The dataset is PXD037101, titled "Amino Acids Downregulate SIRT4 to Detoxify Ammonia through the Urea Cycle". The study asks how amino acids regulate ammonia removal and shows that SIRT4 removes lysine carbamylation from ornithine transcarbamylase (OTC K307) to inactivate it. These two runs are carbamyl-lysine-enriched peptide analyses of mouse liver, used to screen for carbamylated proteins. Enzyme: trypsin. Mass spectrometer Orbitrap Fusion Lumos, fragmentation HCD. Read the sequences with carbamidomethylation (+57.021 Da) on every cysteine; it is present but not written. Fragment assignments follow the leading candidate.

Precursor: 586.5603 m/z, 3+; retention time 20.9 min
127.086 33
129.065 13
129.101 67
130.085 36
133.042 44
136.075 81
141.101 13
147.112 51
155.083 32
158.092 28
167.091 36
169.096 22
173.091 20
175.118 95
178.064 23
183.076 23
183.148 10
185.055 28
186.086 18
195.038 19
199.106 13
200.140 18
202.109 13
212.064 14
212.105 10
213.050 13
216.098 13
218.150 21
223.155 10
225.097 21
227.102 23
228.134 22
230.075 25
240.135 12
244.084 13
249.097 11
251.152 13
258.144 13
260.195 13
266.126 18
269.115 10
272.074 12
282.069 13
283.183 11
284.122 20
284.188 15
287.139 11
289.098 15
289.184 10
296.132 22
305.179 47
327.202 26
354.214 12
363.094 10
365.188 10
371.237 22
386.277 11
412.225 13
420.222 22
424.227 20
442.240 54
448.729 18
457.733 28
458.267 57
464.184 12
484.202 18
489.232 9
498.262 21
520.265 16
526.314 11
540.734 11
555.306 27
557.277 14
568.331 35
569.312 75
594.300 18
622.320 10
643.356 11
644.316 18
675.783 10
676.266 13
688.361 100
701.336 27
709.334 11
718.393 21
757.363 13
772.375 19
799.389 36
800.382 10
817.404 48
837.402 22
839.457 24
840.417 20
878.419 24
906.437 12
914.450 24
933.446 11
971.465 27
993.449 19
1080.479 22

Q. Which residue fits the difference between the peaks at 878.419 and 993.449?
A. It works out to 115.030, which fits aspartate (D) (residue mass 115.027).

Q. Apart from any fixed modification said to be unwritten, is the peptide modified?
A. No modifications to list.

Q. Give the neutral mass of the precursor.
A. 1756.659 Da, the result of (m/z minus 1.00728) times 3.

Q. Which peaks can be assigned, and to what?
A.
147.11 y(1)
218.15 y(2)
305.18 y(3)
442.24 y(4)
718.39 y(6)
878.42 y(7)
993.45 y(8)
1080.48 y(9)
540.73 y(9)++
230.08 b(2)
129.10 y(1)-H2O
130.09 y(1)-NH3
200.14 y(2)-H2O
424.23 y(4)-H2O
675.78 y(11)-H2O++
676.27 y(11)-NH3++
212.06 b(2)-H2O
213.05 b(2)-NH3
296.13 internal-HSA
363.09 internal-CSD
133.04 immonium C(cam)
136.08 immonium Y

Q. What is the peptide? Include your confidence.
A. DNCQCSDCYLHSAK
Reliability: very strong, 99%

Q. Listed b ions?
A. b2.

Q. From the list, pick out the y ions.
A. y1, y2, y3, y4, y6, y7, y8 and y9.

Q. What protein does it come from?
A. Gamma-butyrobetaine dioxygenase (Bbox1, Q924Y0), residues 36 to 49.

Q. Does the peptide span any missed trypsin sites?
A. None were missed.